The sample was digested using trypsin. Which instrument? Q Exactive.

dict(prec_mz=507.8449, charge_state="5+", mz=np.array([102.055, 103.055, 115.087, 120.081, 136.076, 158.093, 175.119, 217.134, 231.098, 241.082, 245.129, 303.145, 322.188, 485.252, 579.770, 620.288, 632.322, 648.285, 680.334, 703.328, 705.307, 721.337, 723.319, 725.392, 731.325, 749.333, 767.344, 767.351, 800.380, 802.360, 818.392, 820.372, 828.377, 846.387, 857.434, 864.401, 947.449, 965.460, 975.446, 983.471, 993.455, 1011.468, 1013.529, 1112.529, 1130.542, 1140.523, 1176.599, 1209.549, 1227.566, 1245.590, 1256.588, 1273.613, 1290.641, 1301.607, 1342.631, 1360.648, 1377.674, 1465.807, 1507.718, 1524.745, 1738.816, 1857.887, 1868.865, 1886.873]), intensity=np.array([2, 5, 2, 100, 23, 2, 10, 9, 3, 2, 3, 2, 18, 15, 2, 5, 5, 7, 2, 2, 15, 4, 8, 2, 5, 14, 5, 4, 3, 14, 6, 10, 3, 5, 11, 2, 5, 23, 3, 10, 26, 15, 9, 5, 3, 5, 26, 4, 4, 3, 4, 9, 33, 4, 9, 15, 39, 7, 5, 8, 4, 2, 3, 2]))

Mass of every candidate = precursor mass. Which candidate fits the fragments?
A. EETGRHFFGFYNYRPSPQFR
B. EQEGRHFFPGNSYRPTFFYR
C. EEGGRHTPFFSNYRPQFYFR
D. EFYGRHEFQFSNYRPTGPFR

C

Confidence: 0.99
Peak identities: 175.119 -> y1, 322.188 -> y2, 485.252 -> y3, 632.322 -> y4, 857.434 -> y6, 1013.529 -> y7, 1176.599 -> y8, 1290.641 -> y9, 1377.674 -> y10, 1524.745 -> y11, 767.344 -> b7, 864.401 -> b8, 1011.468 -> b9, 579.770 -> b10(2+), 158.093 -> y1-NH3, 1273.613 -> y9-NH3, 1360.648 -> y10-NH3, 680.334 -> y10-H2O(2+), 1507.718 -> y11-NH3, 1130.542 -> y18-NH3(2+), 241.082 -> b2-H2O, 648.285 -> b6-H2O, 749.333 -> b7-H2O, 846.387 -> b8-H2O, 993.455 -> b9-H2O, 1140.523 -> b10-H2O, 1227.566 -> b11-H2O, 1886.873 -> b16-NH3, 102.055 -> a1, 231.098 -> a2, 983.471 -> a9, 217.134 -> internal PF-CO, 245.129 -> internal PF, 120.081 -> Imm-F, 136.076 -> Imm-Y